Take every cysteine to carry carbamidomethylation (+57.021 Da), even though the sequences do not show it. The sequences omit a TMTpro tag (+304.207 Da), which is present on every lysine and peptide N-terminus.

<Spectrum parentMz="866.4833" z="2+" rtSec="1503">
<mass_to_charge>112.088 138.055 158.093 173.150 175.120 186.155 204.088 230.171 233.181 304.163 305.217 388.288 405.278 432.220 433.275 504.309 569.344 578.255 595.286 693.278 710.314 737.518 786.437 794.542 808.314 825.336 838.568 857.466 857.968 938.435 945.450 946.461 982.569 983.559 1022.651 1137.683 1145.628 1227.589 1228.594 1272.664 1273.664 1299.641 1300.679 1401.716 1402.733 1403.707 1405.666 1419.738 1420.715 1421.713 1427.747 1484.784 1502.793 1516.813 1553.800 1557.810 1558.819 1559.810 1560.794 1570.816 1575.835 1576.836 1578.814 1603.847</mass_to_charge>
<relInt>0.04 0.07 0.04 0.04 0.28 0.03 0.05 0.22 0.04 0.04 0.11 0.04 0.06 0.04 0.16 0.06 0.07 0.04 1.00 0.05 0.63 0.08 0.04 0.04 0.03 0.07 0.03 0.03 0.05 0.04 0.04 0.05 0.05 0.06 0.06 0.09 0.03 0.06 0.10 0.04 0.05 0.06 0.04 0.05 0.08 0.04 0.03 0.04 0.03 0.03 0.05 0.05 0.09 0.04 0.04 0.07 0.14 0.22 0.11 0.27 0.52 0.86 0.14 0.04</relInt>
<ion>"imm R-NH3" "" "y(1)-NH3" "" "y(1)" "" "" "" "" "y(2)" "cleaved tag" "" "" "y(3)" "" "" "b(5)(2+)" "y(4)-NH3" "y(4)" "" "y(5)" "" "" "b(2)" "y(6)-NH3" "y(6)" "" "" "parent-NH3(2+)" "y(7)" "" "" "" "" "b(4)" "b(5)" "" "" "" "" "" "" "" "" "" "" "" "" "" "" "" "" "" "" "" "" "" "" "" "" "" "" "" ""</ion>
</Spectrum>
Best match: GKLDDYQER
Conf.: 99%
Lower-ranked matches: none close
Formula: C63[13C]14H124N16[15N]4O24
Theoretical neutral mass: 1730.9448 Da
Precursor mass error: +4.2 ppm
Cleavages seen: 7 of 8
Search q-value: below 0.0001
Protein: Caprin-1 (Caprin1, Q60865)
Residues the ladder does not order: G1-K2

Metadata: The sample is from Mus musculus. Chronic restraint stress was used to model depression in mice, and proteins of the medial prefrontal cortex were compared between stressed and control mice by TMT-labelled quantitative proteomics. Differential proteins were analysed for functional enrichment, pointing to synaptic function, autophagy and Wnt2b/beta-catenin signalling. Sample details: material: medial prefrontal cortex. Protein cleavage by trypsin. Measured on Orbitrap Fusion Lumos.